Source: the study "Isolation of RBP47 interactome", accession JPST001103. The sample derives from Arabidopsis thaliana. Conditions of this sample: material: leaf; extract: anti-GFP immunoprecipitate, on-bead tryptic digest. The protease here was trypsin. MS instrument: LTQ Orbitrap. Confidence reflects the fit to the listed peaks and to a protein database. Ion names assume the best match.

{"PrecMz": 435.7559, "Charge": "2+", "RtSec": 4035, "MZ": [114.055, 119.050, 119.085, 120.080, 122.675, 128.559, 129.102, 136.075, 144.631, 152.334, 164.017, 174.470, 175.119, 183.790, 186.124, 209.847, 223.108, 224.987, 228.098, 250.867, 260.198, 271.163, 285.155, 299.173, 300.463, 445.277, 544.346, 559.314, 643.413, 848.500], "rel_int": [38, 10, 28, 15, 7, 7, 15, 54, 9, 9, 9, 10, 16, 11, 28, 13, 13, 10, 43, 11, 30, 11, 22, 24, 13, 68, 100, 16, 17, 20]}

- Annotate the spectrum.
  260.198 -> y2; 445.277 -> y4; 544.346 -> y5; 643.413 -> y6; 114.055 -> b1; 228.098 -> b2; 129.102 -> y1-18; 299.173 -> a3; 285.155 -> int VGQ

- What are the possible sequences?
  (+42.01)-ANVVGQLK - confident, 99%